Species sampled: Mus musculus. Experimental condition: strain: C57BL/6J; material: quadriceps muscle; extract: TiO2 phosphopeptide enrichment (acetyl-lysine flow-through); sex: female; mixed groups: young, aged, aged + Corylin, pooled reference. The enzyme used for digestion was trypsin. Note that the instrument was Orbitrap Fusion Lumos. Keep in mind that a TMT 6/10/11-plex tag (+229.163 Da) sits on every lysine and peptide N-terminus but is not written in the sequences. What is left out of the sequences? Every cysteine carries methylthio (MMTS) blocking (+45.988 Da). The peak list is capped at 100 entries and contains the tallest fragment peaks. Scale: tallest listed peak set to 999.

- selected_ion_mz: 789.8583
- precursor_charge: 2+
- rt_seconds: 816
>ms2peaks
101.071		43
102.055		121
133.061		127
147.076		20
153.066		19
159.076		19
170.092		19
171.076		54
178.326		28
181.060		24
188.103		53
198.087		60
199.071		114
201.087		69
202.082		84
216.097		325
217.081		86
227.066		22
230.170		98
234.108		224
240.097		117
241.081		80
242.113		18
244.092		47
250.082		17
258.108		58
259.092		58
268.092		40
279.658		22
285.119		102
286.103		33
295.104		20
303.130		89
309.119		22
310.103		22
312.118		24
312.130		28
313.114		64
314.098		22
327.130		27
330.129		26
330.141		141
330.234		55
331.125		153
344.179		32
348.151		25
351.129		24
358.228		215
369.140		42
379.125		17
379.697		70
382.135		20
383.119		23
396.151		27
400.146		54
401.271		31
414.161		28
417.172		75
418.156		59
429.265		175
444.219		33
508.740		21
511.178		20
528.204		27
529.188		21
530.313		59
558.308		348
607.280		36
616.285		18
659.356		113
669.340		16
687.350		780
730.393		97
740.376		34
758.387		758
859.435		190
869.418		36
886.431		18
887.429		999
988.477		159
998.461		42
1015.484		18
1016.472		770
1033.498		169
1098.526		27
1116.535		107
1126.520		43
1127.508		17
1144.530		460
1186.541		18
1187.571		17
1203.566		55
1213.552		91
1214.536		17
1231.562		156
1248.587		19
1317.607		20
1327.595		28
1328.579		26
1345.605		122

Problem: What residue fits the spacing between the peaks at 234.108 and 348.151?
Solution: The observed gap, 114.043, agrees with the residue mass of asparagine (N), 114.043.

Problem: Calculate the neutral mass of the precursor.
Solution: Taking the proton mass 1.00728 off the m/z and then multiplying by 2 gives 1577.702 Da.

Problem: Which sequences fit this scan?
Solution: QAEEAEEQSNTN (99%)

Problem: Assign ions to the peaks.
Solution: 101.071 [immonium Q], 102.055 [immonium E], 133.061 [y1], 201.087 [int AE], 202.082 [int SN], 216.097 [y2-H2O], 217.081 [y2-NH3], 230.170 [tag ion], 234.108 [y2], 240.097 [int EQ-H2O], 241.081 [int EE-H2O], 258.108 [int EQ], 259.092 [int EE], 285.119 [int SNT-H2O], 303.130 [int SNT], 312.118 [int AEE-H2O], 330.129 [int AEE], 330.141 [y3-H2O], 330.234 [a1], 331.125 [y3-NH3], 348.151 [y3], 358.228 [b1], 401.271 [a2], 417.172 [y4-H2O], 418.156 [y4-NH3], 429.265 [b2], 530.313 [a3], 558.308 [b3], 659.356 [a4], 669.340 [b4-H2O], 687.350 [b4], 730.393 [a5], 740.376 [b5-H2O], 758.387 [b5], 859.435 [a6], 869.418 [b6-H2O], 887.429 [b6], 988.477 [a7], 998.461 [b7-H2O], 1016.472 [b7], 1116.535 [a8], 1126.520 [b8-H2O], 1127.508 [b8-NH3], 1144.530 [b8], 1203.566 [a9], 1213.552 [b9-H2O], 1214.536 [b9-NH3], 1231.562 [b9], 1317.607 [a10], 1327.595 [b10-H2O], 1328.579 [b10-NH3], 1345.605 [b10]

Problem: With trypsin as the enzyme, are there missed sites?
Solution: None were missed.

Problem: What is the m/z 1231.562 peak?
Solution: The annotation at m/z 1231.562 is b9, which stands for the first 9 residues (QAEEAEEQS), charge 1+.